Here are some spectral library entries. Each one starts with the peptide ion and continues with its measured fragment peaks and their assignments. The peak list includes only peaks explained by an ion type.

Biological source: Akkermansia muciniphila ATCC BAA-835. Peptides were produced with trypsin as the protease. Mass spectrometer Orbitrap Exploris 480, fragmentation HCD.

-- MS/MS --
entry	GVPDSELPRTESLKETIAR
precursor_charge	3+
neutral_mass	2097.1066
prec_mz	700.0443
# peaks
mz=129.102 i=31 ann=a2;
mz=157.097 i=5 ann=b2;
mz=175.119 i=4 ann=y1;
mz=300.118 i=1 ann=internal-PDS;
mz=359.215 i=1 ann=y6(2+);
mz=429.160 i=2 ann=internal-PDSE;
mz=459.276 i=1 ann=y8(2+);
mz=460.293 i=2 ann=y4;
mz=542.245 i=1 ann=internal-PDSEL;
mz=589.334 i=4 ann=y5;
mz=648.013 i=100 ann=y17(3+);
mz=692.378 i=2 ann=y12-NH3(2+);
mz=717.430 i=2 ann=y6;
mz=757.440 i=6 ann=y13(2+);
mz=821.965 i=4 ann=y14(2+);
mz=865.477 i=21 ann=y15(2+);
mz=914.491 i=2 ann=y16-NH3(2+);
mz=922.990 i=20 ann=y16(2+);
mz=953.484 i=1 ann=b18-H2O(2+);
mz=962.489 i=8 ann=b18(2+);
mz=971.516 i=40 ann=y17(2+)
ID confidence: 99%

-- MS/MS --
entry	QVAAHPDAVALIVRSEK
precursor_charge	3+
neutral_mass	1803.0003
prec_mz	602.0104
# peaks
mz=101.071 i=7 ann=a1;
mz=110.071 i=38 ann=immonium H;
mz=129.102 i=31 ann=y1-H2O;
mz=130.086 i=8 ann=y1-NH3;
mz=147.113 i=13 ann=y1;
mz=200.139 i=44 ann=a2;
mz=209.104 i=9 ann=internal-AH;
mz=210.123 i=6 ann=b2-H2O;
mz=211.108 i=5 ann=b2-NH3;
mz=213.086 i=8 ann=internal-PD;
mz=228.134 i=13 ann=b2;
mz=280.140 i=26 ann=internal-AAH;
mz=282.144 i=8 ann=b3-NH3;
mz=284.124 i=16 ann=internal-PDA;
mz=299.171 i=7 ann=b3;
mz=351.171 i=33 ann=b7-H2O(2+);
mz=352.199 i=11 ann=b4-H2O;
mz=366.225 i=14 ann=y6(2+);
mz=383.193 i=6 ann=internal-PDAV;
mz=386.690 i=44 ann=b8-H2O(2+);
mz=395.696 i=6 ann=b8(2+);
mz=422.765 i=13 ann=y7(2+);
mz=436.224 i=26 ann=b9-H2O(2+);
mz=458.284 i=17 ann=y8(2+);
mz=471.743 i=26 ann=b10-H2O(2+);
mz=479.273 i=7 ann=a5;
mz=480.751 i=6 ann=b10(2+);
mz=489.257 i=18 ann=b5-H2O;
mz=490.244 i=31 ann=b5-NH3;
mz=507.262 i=7 ann=b5;
mz=519.288 i=14 ann=y4;
mz=526.296 i=6 ann=y15(3+);
mz=543.337 i=5 ann=y10(2+);
mz=596.004 i=55 ann=precursor-H2O(3+);
mz=596.335 i=100 ann=precursor-NH3(3+);
mz=618.356 i=69 ann=y5;
mz=649.377 i=60 ann=y12(2+);
mz=702.318 i=13 ann=b7-NH3;
mz=708.901 i=12 ann=y13-H2O(2+);
mz=713.430 i=7 ann=y6-H2O;
mz=714.409 i=8 ann=y6-NH3;
mz=717.905 i=26 ann=y13(2+);
mz=731.441 i=85 ann=y6;
mz=753.430 i=8 ann=y14(2+);
mz=773.357 i=42 ann=b8-NH3;
mz=788.944 i=54 ann=y15(2+);
mz=838.471 i=8 ann=y16(2+);
mz=844.528 i=60 ann=y7;
mz=872.427 i=33 ann=b9-NH3;
mz=889.448 i=8 ann=b9;
mz=915.563 i=77 ann=y8;
mz=942.478 i=8 ann=b10-H2O;
mz=943.465 i=41 ann=b10-NH3;
mz=960.492 i=12 ann=b10;
mz=1014.627 i=14 ann=y9;
mz=1056.546 i=14 ann=b11-NH3;
mz=1085.674 i=13 ann=y10;
mz=1169.639 i=7 ann=b12-NH3;
mz=1200.691 i=8 ann=y11;
mz=1297.747 i=42 ann=y12
ID confidence: 99%